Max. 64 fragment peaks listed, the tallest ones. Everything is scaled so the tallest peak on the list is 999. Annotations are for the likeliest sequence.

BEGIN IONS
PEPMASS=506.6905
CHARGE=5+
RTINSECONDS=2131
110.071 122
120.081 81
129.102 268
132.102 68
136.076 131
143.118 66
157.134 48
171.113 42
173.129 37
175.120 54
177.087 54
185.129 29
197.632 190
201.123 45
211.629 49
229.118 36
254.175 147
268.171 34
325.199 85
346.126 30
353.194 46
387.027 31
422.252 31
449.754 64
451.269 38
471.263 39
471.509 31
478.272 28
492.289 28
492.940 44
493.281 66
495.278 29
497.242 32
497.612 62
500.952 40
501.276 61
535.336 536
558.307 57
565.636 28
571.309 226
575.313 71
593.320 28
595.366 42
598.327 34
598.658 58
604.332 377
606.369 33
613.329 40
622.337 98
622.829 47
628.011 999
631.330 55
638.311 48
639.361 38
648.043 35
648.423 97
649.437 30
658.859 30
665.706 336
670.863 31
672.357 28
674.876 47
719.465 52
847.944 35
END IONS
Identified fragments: 628.011 y16+++ | 535.336 b5 | 604.332 y15+++ | 665.706 y17+++ | 571.309 y14+++ | 136.076 Y immonium | 110.071 H immonium | 622.337 y10++ | 648.423 b6 | 325.199 b3 | 143.118 int AV-CO | 558.307 y9++ | 175.120 y1 | 211.629 b4++ | 157.134 int IA-CO | 201.123 int VT | 171.113 int AV | 595.366 b11++ | 613.329 y10-H2O++ | 451.269 y3 | 173.129 int VT-CO | 648.043 b18+++ | 847.944 y14-NH3++ | 268.171 b5++ | 422.252 b4 | 670.863 y11++ | 185.129 int IA
Call: PRAPIIAVTRNPQTARQAHLYR, 0.99
Mods: none | Molecular formula: C111H185N39O29 | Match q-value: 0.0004 | Protein match: Pyruvate kinase PKM (PKM, P14618) | Neutral mass: 2528.416 Da

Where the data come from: The study covers Escherichia coli and Homo sapiens. Recorded for this sample: strain: A549; material: cells. Peptides analyzed as is, no protease digest. Recorded with HCD fragmentation (instrument: Orbitrap Exploris 480).